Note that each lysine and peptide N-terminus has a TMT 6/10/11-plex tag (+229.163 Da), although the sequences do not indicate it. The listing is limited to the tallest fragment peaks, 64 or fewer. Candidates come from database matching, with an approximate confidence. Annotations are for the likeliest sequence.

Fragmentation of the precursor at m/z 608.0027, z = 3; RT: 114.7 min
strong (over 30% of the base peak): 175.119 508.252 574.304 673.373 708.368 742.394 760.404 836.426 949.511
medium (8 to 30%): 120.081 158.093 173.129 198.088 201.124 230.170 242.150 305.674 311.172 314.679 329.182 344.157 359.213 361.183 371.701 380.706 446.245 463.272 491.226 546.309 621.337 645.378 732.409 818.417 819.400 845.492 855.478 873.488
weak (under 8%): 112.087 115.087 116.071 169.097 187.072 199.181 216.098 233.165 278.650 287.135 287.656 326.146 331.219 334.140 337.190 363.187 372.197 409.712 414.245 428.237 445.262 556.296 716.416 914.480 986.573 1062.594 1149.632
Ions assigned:
112.09 imm R-NH3
120.08 imm F
158.09 y_1-NH3
173.13 SI-CO internal
175.12 y_1
187.07 GE internal
198.09 SQ-H2O internal
201.12 SI internal
216.10 SQ internal
230.17 tag ion
242.15 LQ internal
287.14 y_2-NH3
311.17 y_5 2+
329.18 LQS internal
331.22 a_1
334.14 FGE internal
344.16 y_3-NH3
359.21 b_1
361.18 y_3
409.71 y_7-H2O 2+
428.24 b_2-H2O
446.25 b_2
491.23 y_4-NH3
508.25 y_4
546.31 a_3
556.30 b_3-H2O
574.30 b_3
621.34 y_5
645.38 a_4
673.37 b_4
708.37 y_6
732.41 a_5
742.39 b_5-H2O
760.40 b_5
818.42 y_7-H2O
819.40 y_7-NH3
836.43 y_7
845.49 a_6
855.48 b_6-H2O
873.49 b_6
949.51 y_8
986.57 b_7
1062.59 y_9
1149.63 y_10
Likeliest peptide: ESQVSILQSLFGER
Match probability: 0.99
Precursor mass error: +1.5 ppm
Matched intensity: 85%
Backbone bonds with an ion: 12 of 13
Protein: Origin recognition complex subunit 5 (ORC5, O43913)
Protein positions: 12-25
Measured neutral mass: 1820.986 Da
Stretches of unproven order: G12-E13

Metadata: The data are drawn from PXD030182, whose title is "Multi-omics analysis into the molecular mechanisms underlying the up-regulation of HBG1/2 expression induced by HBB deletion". The origin of the sample is Homo sapiens. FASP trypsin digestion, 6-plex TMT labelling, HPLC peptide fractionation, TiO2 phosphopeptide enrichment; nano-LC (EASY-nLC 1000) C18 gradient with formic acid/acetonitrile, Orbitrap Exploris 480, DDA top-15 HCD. The digestion used trypsin. Method used for fragmentation: HCD.